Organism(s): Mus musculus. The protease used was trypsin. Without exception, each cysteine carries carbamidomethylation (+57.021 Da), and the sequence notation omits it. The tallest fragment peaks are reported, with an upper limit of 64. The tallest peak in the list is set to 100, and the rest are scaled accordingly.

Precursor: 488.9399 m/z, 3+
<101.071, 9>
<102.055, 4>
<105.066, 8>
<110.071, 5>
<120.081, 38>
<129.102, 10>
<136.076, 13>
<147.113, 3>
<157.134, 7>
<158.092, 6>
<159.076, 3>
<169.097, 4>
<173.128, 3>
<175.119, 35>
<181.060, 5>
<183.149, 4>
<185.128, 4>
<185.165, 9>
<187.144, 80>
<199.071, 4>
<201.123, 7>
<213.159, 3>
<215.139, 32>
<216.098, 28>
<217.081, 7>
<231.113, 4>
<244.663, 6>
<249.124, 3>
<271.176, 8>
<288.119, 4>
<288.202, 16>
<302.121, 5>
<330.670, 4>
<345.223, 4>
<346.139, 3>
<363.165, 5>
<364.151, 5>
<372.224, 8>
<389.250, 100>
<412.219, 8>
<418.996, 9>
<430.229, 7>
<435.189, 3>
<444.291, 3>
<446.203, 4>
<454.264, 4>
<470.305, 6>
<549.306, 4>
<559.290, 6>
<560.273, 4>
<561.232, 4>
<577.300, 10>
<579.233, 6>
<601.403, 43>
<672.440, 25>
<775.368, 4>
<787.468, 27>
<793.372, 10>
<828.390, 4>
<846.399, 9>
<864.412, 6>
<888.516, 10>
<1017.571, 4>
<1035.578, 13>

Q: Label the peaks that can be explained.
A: {"y3": 389.250, "a2": 187.144, "y5": 601.403, "Imm-F": 120.081, "y1": 175.119, "b2": 215.139, "internal-SQ": 216.098, "y7": 787.468, "y6": 672.440, "y2": 288.202, "y9": 1035.578, "b5": 577.300, "b7": 793.372, "y8": 888.516, "Imm-Q": 101.071, "internal-LV-CO": 185.165, "b8-H2O": 846.399, "y3-NH3": 372.224, "y2-NH3": 271.176, "b4-H2O": 412.219, "b4": 430.229, "internal-AL-CO": 157.134, "internal-LS": 201.123, "internal-TD": 217.081, "b8": 864.412, "y1-NH3": 158.092, "y4-H2O": 470.305, "b5-H2O": 559.290, "y4^2+": 244.663, "internal-SQF": 363.165, "internal-FTD": 364.151, "internal-TDA": 288.119, "b7-H2O": 775.368, "y9-H2O": 1017.571, "internal-TD-H2O": 199.071, "internal-AL": 185.128, "internal-FT-H2O": 231.113, "b5-NH3": 560.273, "a5": 549.306, "internal-FTDA": 435.189, "internal-LV": 213.159, "internal-LS-CO": 173.128, "internal-FTD-H2O": 346.139, "internal-FT": 249.124}

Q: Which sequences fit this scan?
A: TLSQFTDALVTIR
ID confidence: 0.99